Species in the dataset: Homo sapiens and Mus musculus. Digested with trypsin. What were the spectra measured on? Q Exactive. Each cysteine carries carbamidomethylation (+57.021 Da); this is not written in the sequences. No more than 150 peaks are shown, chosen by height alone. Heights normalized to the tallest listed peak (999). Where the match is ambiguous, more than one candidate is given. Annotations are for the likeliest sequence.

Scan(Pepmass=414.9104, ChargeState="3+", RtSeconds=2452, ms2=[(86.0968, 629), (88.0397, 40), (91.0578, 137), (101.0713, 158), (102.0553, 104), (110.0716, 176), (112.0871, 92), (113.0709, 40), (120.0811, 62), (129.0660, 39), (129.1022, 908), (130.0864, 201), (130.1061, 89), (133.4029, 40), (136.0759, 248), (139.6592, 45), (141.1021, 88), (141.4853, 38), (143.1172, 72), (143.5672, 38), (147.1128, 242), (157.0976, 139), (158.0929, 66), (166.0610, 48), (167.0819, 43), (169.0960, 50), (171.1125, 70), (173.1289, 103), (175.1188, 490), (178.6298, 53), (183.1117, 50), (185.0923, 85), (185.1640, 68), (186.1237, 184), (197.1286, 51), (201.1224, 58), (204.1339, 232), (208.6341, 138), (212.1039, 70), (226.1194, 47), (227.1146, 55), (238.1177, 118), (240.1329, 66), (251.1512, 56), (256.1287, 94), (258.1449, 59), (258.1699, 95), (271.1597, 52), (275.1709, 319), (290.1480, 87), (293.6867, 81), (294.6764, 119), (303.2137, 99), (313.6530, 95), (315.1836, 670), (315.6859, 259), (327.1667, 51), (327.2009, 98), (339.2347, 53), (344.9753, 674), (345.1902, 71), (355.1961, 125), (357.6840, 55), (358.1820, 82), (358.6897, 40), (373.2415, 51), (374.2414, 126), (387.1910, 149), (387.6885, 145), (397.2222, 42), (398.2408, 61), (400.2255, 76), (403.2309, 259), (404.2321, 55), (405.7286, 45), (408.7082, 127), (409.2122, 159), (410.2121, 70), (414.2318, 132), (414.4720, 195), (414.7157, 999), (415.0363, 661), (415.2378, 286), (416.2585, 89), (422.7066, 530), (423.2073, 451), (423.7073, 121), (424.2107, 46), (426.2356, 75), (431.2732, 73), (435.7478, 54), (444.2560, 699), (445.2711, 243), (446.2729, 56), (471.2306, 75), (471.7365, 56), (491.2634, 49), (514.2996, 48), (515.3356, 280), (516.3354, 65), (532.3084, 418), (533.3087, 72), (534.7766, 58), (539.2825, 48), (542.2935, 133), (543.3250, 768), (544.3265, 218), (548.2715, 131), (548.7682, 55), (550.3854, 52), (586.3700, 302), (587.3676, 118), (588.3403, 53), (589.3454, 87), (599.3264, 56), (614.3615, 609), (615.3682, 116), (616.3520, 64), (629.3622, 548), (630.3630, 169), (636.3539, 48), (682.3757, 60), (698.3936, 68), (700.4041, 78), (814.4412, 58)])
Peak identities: y1 (147.1128), y2 (204.1339), y3 (275.1709), y4 (374.2414), y6 (532.3084), y7 (629.3622), y7^2 (315.1836), y8 (700.4041), b3 (345.1902), b4 (444.2560), b5 (543.3250), b6 (614.3615), y1-H2O (129.1022), y1-NH3 (130.0864), y2-H2O (186.1237), y3-NH3 (258.1449), y6-H2O (514.2996), b2-NH3 (227.1146), b9-H2O^2 (426.2356), a4 (416.2585), a6 (586.3700), int(APS-H2O) (238.1177), int(APS) (256.1287), int(APSA) (327.1667), int(VAPS) (355.1961), Imm-R-NH3 (112.0871), y1-H2O iso1 (130.1061), y7^2 iso1 (315.6859), y6 iso1 (533.3087), b5 iso1 (544.3265), b6 iso1 (615.3682), y7 iso1 (630.3630)
Suggested sequence: SRTVVAPSAVAGK [confident, 99%]
Theoretical neutral mass: 1241.7092 Da | Intensity explained: 40% | Cleavages seen: 9 of 12 | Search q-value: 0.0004 | Protein's organism: Homo sapiens